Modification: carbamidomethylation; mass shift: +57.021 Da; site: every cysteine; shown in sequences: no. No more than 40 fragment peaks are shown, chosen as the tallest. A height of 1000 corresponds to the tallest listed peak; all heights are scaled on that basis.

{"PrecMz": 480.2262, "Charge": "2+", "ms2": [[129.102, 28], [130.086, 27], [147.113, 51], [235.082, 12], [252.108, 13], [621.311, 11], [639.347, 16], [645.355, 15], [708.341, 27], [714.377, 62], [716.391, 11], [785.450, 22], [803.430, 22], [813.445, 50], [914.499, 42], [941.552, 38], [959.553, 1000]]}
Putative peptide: NHSGFGQGR
Conf.: leaning, 70%
Runners-up: none
Measured neutral mass: 958.438 Da
Annotation:
- 708.341: y7
- 252.108: b2
- 235.082: b2-NH3
- 621.311: y6

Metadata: Organism(s): Homo sapiens. The sample: strain: HEK293T; material: cell lysate immunoprecipitate; genotype: overexpression of tagged ZMYND8, ubiquitin and SPOP. For digestion, trypsin was used. The spectra were recorded on LTQ Orbitrap Elite. Charge deconvolution was applied to those fragments whose charge was readable.